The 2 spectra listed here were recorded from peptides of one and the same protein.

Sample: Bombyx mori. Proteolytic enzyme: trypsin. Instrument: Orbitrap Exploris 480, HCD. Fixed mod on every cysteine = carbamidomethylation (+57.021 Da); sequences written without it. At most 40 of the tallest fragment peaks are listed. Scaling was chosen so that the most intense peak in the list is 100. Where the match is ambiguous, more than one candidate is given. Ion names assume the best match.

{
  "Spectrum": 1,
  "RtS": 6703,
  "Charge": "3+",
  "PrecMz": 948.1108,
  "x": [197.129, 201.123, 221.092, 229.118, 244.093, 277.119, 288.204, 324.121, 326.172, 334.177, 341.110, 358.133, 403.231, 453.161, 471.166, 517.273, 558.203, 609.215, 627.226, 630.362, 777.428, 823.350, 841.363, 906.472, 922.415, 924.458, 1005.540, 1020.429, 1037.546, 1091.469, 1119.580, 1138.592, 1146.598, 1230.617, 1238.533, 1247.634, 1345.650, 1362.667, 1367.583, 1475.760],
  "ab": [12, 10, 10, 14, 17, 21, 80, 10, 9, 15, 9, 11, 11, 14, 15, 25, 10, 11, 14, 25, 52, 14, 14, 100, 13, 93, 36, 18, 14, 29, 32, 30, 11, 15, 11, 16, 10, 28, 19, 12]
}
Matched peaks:
* 906.47 = y7
* 288.20 = y2
* 777.43 = y6
* 1005.54 = y8
* 1119.58 = y9
* 1091.47 = b11
* 1362.67 = y11
* 517.27 = y4
* 630.36 = y5
* 277.12 = int(FE)
* 1367.58 = b13
* 1020.43 = b10
* 244.09 = int(DQ)
* 1247.63 = y10
* 1230.62 = y10-NH3
* 334.18 = b3
* 229.12 = int(ID)
* 1475.76 = y12
* 1238.53 = b12
* 403.23 = y3
* 1345.65 = y11-NH3
* 221.09 = b2
* 201.12 = int(ID-CO)
Best match: YGLAGANDEEAFEIDQNVEFLNDIR
Probability correct: 0.99
Other contenders: none found

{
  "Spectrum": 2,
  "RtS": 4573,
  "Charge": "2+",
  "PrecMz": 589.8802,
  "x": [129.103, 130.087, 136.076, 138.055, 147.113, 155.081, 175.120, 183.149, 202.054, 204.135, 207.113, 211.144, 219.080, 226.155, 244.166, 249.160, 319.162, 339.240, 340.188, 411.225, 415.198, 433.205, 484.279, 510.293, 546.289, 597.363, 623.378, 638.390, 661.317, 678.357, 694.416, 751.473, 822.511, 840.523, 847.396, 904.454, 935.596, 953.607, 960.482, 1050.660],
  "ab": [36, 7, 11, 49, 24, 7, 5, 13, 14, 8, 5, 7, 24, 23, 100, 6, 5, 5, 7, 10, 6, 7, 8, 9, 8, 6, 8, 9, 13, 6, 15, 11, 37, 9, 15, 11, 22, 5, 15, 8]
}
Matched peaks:
* 244.17 = y2
* 822.51 = b8
* 129.10 = y1-H2O
* 147.11 = y1
* 226.16 = b2
* 935.60 = b9
* 183.15 = int(PI-CO)
* 751.47 = b7
* 411.23 = int(PIEA)
* 840.52 = y8
* 638.39 = b6
* 510.29 = int(PIEAV)
* 623.38 = int(PIEAVL)
* 1050.66 = y10
* 130.09 = y1-NH3
* 340.19 = int(PIE)
* 211.14 = int(PI)
* 953.61 = y9
* 339.24 = b3
Best match: KPIEAVLAIPK
Probability correct: 0.99
Other contenders: none found
Likely interfering peptide: AM(+15.99)LWDLNDGK, charge 2, m/z 589.78; its peaks: y2 204.14, b2 219.08, y3 319.16, y4 433.21, y5 546.29, y6 661.32, y7 847.40, y8 960.48

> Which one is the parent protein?
glutathione transferase (GST sigma, Q5CCJ4).

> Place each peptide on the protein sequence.
YGLAGANDEEAFEIDQNVEFLNDIR (75-99), KPIEAVLAIPK (181-191).

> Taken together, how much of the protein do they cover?
They account for 36 of the protein's 204 residues (18%).